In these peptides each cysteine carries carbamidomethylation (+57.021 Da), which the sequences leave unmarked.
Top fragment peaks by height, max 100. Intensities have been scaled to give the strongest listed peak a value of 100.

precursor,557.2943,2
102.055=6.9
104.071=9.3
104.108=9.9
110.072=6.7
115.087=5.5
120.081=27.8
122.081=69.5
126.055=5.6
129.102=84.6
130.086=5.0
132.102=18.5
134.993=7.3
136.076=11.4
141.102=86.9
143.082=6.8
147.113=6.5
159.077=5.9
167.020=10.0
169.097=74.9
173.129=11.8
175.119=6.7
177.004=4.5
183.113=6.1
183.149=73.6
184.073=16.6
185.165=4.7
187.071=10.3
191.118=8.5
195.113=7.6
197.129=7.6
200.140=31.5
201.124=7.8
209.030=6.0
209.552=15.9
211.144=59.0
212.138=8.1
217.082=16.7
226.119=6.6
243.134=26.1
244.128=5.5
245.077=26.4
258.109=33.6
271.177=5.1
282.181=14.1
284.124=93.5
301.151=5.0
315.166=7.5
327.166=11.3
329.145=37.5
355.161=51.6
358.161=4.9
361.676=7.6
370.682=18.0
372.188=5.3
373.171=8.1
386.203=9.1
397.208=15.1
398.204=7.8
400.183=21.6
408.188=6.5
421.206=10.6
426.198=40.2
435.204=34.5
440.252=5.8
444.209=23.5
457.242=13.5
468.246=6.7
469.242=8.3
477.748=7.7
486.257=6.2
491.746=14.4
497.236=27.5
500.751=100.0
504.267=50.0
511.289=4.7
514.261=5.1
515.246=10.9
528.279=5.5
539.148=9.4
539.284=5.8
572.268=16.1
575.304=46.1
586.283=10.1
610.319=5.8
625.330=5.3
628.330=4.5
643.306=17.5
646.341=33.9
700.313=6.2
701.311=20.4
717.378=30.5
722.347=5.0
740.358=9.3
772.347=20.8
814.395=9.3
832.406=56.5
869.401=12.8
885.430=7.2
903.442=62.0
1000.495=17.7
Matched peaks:
  132.10 y1
  504.27 y4
  575.30 y5
  646.34 y6
  717.38 y7
  832.41 y8
  903.44 y9
  1000.50 y10
  500.75 y10++
  211.14 b2
  282.18 b3
  397.21 b4
  468.25 b5
  539.28 b6
  610.32 b7
  491.75 b10++
  243.13 y2-H2O
  358.16 y3-H2O
  486.26 y4-H2O
  628.33 y6-H2O
  814.40 y8-H2O
  408.19 y8-NH3++
  885.43 y9-H2O
  183.15 a2
  440.25 a5
  511.29 a6
  258.11 ADA internal
  271.18 AAK internal
  284.12 PAD internal
  315.17 AKD internal
  329.15 ADAA internal
  355.16 PADA internal
  373.17 KDE internal
  386.20 AAKD internal
  426.20 PADAA internal
  444.21 AKDE internal
  497.24 PADAAA internal
  102.06 imm E
Likeliest peptide: LPADAAAKDEL
Assignment confidence: 0.99
Elemental formula: C48H80N12O18 | Monoisotopic mass: 1112.5714 Da | Precursor mass error: +2.4 ppm | Bond coverage: 8 of 10 | Precursor neutral mass: 1112.574 Da | Order taken from the database: K8-E10

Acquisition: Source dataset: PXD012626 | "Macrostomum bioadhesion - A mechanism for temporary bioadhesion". Sample species: Macrostomum lignano. Protein cleavage by trypsin. Measured on Q Exactive (HCD).